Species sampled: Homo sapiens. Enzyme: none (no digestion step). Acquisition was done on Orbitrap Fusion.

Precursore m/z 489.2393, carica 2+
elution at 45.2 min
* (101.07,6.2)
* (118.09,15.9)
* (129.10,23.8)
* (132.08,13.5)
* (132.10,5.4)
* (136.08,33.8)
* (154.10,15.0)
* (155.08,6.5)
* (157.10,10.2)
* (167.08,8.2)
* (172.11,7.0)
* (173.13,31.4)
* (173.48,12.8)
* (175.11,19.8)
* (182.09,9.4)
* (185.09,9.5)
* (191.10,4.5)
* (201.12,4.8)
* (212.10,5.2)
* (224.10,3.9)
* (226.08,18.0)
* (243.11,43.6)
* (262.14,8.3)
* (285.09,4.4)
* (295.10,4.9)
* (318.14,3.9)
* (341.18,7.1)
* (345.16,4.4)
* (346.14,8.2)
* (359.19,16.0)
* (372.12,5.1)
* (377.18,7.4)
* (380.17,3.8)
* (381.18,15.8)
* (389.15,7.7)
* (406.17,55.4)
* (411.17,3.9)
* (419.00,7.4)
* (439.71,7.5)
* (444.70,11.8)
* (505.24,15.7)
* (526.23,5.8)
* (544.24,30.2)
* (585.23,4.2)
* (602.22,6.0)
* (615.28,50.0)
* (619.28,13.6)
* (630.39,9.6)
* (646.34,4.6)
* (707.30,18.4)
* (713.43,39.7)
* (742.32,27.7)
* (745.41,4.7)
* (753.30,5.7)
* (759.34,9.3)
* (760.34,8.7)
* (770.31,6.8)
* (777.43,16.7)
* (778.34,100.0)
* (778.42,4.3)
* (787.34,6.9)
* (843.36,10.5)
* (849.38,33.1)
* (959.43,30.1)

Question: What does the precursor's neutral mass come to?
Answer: 976.464 Da, where the mass equals 2 times (m/z − 1.00728).

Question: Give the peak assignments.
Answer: 101.07 = imm. Q | 118.09 = y(1) | 136.08 = imm. Y | 157.10 = y(2)-H2O | 175.11 = y(2) | 226.08 = b(2)-NH3 | 243.11 = b(2) | 262.14 = y(3) | 341.18 = y(4)-H2O | 359.19 = y(4) | 377.18 = int YVN | 389.15 = b(3)-NH3 | 406.17 = b(3) | 505.24 = b(4) | 619.28 = b(5) | 843.36 = b(8)-NH3

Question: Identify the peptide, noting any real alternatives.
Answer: NQYVNPSGV (secure)

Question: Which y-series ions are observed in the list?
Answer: y1, y2, y3 and y4.

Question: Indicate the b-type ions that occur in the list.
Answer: b2, b3, b4 and b5.